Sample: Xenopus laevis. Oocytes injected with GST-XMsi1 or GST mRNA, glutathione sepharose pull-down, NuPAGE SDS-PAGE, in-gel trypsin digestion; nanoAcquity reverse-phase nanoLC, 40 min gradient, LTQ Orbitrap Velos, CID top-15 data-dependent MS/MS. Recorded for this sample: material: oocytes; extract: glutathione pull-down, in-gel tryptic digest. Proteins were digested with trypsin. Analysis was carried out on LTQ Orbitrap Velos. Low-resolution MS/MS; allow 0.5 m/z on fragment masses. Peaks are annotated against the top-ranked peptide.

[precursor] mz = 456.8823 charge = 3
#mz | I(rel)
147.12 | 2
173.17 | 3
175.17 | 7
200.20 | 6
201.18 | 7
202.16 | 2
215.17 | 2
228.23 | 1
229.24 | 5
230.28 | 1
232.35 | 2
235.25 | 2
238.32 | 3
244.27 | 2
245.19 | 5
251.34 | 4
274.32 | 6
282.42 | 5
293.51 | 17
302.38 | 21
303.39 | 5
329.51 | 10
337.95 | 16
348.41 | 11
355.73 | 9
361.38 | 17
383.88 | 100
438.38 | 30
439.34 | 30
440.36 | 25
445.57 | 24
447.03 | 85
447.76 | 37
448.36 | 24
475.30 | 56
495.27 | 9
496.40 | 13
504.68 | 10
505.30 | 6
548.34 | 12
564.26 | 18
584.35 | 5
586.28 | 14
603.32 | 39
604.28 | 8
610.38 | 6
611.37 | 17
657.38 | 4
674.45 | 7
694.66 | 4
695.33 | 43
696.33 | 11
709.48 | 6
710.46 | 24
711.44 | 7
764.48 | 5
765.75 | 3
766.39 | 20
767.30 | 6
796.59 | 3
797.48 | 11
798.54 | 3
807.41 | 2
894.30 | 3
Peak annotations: y1 +K 147.12, y5 695.33, y5^2+ 348.41, y6 +A 766.39, y6^2+ 383.88, y8^2+ +QL 504.68, b5 603.32, b5^2+ 302.38, b6 +A 674.45, b6^2+ 337.95, y4-H2O 564.26, b5 isotope 604.28, y5 isotope 696.33, y6 isotope 767.30
Interpretation: (+42.01)-M(+15.99)TAQLALC(+57.02)M(+15.99)QK [95%]
PTMs: acetylation on the N-terminus, oxidation on M1, carbamidomethylation on C8 and oxidation on M9
Chemical formula: C55H97N15O19S3
Precursor error: +0.2 ppm
Explained intensity: 35%
Cleavages seen: 4 of 10
Precursor neutral mass: 1367.625 Da
Stretches of unproven order: M1-A3, Q4-L5, L7-Q10